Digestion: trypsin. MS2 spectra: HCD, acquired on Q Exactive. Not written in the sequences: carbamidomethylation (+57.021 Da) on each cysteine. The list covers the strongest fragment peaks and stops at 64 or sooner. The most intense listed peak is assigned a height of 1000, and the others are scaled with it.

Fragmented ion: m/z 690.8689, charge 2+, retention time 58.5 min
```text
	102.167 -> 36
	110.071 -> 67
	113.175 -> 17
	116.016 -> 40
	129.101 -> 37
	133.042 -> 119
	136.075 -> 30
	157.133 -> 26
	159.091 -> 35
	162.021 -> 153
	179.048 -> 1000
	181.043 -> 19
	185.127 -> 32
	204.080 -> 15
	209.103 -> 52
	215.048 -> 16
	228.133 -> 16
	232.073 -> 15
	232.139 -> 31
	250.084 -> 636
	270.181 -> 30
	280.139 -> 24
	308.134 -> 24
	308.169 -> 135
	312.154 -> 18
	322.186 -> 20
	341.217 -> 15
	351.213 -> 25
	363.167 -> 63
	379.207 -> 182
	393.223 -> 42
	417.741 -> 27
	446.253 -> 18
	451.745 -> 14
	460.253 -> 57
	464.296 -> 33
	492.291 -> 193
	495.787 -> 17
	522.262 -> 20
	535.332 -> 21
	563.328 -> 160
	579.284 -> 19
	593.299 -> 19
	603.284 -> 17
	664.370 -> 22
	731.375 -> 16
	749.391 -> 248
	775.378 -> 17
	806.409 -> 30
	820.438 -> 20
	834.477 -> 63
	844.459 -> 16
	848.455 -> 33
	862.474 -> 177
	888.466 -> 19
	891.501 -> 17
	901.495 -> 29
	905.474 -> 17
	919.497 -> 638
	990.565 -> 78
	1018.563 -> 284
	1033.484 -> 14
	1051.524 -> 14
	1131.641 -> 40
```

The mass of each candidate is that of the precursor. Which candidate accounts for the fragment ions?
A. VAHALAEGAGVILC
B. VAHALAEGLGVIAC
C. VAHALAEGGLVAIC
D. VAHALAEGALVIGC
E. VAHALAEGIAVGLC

Answer: B (VAHALAEGLGVIAC). Matching b and y ions: 7 for A, 13 for B, 11 for C, 7 for D and 7 for E.

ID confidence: almost certain, 99%
Fragment annotation:
ion	m/z
y1	179.05
b10	919.50
y2	250.08
b11	1018.56
b8	749.39
b5	492.29
b4	379.21
b9	862.47
b6	563.33
b3	308.17
imm. C(cam)	133.04
a11	990.57
imm. H	110.07
y3	363.17
a9	834.48
b10(2+)	460.25
int AH	209.10
int AHAL	393.22
b12	1131.64
a5	464.30
int AL	185.13
int LGV	270.18
int AL-CO	157.13
a4	351.21
int AHA	280.14
a6	535.33
int HAL	322.19
a10	891.50
b9-H2O	844.46
int GLG	228.13
b8-H2O	731.38
y2-H2O	232.07
int GVIA	341.22